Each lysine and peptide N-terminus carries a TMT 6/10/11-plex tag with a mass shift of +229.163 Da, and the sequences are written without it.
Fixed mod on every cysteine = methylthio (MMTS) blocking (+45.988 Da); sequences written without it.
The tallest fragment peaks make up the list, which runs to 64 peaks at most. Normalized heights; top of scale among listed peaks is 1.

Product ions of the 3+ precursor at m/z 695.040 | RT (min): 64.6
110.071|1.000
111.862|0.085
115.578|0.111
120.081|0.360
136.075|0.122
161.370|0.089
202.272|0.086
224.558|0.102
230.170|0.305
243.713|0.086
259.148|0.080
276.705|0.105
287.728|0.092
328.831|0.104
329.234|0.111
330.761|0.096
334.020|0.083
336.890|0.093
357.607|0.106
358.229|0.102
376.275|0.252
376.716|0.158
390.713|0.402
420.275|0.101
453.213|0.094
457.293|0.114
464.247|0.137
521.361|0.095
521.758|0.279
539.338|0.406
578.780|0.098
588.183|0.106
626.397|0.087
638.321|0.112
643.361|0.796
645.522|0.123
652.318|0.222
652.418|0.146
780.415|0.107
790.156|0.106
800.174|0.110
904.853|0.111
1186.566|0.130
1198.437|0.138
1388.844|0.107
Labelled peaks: 376.275 -> y1 +K, 539.338 -> y2 +Y, 652.418 -> y3 +I, 358.229 -> b1 +Q, 457.293 -> b2 +V, 643.361 -> b4 +AD, 780.415 -> b5 +H, 390.713 -> b5++, 464.247 -> b6++ +F, 521.758 -> b7++ +D, 578.780 -> b8++ +N, 652.318 -> b9++ +F, 110.071 -> imm. H, 120.081 -> imm. F, 136.075 -> imm. Y, 230.170 -> whole tag
ID: QVADHFDNFQIYK (almost certain)
Chemical formula: C91[13C]8H145N21[15N]2O26
Monoisotopic mass: 2082.0940 Da
Matched intensity: 62%
Organism: Oryctolagus cuniculus
Stretches of unproven order: A3-D4

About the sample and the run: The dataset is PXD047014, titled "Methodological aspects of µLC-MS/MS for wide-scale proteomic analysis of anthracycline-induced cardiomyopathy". Taxonomy: Oryctolagus cuniculus. Conditions of this sample: strain: New Zealand White; material: left ventricular myocardium; tmt channels: daunorubicin-treated and saline control, 3 animals each. The digesting enzyme was trypsin. Measured on Q Exactive (HCD).